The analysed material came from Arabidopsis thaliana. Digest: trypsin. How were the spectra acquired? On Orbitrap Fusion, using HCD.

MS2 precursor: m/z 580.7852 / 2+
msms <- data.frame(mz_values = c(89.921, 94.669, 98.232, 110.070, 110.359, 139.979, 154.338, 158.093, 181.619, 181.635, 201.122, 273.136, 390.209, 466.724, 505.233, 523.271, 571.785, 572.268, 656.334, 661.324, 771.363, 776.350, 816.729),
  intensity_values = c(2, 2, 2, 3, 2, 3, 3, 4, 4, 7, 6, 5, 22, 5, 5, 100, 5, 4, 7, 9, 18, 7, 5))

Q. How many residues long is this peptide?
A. 11 residues in total.

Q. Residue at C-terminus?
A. R (arginine).

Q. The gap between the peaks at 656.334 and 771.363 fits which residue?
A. The difference is 115.029, which corresponds to aspartate (D), residue mass 115.027.

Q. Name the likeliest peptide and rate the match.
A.
  DLRDGVDASGR [0.99]

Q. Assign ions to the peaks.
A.
m/z 158.093: y1-NH3
m/z 201.122: a2
m/z 390.209: y4
m/z 505.233: y5
m/z 523.271: y10^2
m/z 571.785: prec-H2O^2
m/z 572.268: prec-NH3^2
m/z 656.334: b6
m/z 661.324: y7
m/z 771.363: b7
m/z 776.350: y8

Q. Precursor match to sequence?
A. The deviation from the calculated m/z of 580.7864 is -2.0 ppm.

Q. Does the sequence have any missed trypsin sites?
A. Yes, 1: after R3.

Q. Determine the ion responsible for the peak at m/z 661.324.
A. m/z 661.324: y7, the last 7 residues (GVDASGR), charge 1+.